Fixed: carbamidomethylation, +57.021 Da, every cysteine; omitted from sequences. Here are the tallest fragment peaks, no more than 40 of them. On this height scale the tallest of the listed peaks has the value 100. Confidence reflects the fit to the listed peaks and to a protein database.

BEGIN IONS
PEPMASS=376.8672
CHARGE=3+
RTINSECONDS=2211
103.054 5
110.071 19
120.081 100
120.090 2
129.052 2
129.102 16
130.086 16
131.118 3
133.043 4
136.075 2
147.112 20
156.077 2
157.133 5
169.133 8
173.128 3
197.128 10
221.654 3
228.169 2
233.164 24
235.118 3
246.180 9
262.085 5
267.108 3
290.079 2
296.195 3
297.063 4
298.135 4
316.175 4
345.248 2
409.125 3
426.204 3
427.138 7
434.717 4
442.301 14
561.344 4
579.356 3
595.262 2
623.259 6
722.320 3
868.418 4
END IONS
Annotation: 110.071 [imm. H]; 120.081 [imm. F]; 129.102 [y1-18]; 130.086 [y1-17]; 133.043 [imm. C(cam)]; 147.112 [y1]; 169.133 [internal PV-28]; 173.128 [y3^2]; 197.128 [internal PV]; 221.654 [y4^2]; 228.169 [y2-18]; 233.164 [a2]; 235.118 [internal HP]; 246.180 [y2]; 262.085 [internal CE-28]; 267.108 [internal EH]; 290.079 [internal CE]; 296.195 [internal PVV]; 345.248 [y3]; 409.125 [internal CEH-18]; 426.204 [y7-17^2]; 427.138 [internal CEH]; 434.717 [y7^2]; 442.301 [y4]; 579.356 [y5]; 868.418 [y7]
What it could be:
1. FICEHPVVK - confident
Intensity explained: 86%
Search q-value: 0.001
Measured neutral mass: 1127.580 Da
Specificity: one end was not made by the enzyme

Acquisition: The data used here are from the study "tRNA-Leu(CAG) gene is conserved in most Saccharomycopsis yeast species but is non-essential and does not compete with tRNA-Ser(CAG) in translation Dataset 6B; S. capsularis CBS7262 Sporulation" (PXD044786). The sample originates from Saccharomycopsis capsularis. The study asks whether the tRNA-Leu(CAG) gene retained in Saccharomycopsis yeasts is used in translation, which would give Leu at CUG codons instead of the usual Ser. This dataset holds proteomes of sporulating Saccharomycopsis capsularis strain CBS7262 cells, analysed as fractionated peptides or whole cell lysate, to check the amino acid decoded at CUG sites. The peptides result from digestion with trypsin. Fragmentation: HCD; instrument: Q Exactive.